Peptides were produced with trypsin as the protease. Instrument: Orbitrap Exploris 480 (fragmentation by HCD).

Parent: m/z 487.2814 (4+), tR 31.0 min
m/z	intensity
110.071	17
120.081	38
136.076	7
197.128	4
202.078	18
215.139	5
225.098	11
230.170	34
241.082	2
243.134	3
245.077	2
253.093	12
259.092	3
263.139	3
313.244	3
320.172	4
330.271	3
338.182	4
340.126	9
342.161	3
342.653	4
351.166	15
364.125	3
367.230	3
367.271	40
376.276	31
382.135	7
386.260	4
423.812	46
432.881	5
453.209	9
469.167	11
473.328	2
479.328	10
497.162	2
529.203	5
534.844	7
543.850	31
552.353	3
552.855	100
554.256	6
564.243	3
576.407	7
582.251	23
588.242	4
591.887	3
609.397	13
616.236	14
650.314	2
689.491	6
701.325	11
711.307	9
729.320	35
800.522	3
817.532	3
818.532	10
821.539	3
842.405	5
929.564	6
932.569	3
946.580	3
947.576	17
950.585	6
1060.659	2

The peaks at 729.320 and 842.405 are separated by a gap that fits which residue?
Difference 113.085, in line with leucine or isoleucine (L/I) (residue mass 113.084).

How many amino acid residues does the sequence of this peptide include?
It has 12 residues.

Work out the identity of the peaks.
552.855 -> y5(2+), 423.812 -> y3(2+), 367.271 -> y2(2+), 120.081 -> imm. F, 729.320 -> b6, 230.170 -> whole tag, 376.276 -> y1, 543.850 -> y5-18(2+), 582.251 -> b5, 110.071 -> imm. H, 609.397 -> y6(2+), 253.093 -> int. HD, 701.325 -> a6, 469.167 -> int. SHDE, 225.098 -> int. SH, 479.328 -> y4-18(2+), 453.209 -> b4, 711.307 -> b6-18, 340.126 -> int. SHD, 382.135 -> int. HDE, 554.256 -> a5, 842.405 -> b7, 215.139 -> int. LE-28, 529.203 -> int. HDEF, 338.182 -> b3, 320.172 -> b3-18, 243.134 -> int. LE, 564.243 -> b5-18, 364.125 -> int. HDE-18, 259.092 -> int. EE, 241.082 -> int. EE-18, 245.077 -> int. DE

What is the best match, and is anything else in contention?
ISHDEFLEELK[TMT6plex]K[TMT6plex]
Certainty: 0.99

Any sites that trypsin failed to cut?
1, after K11.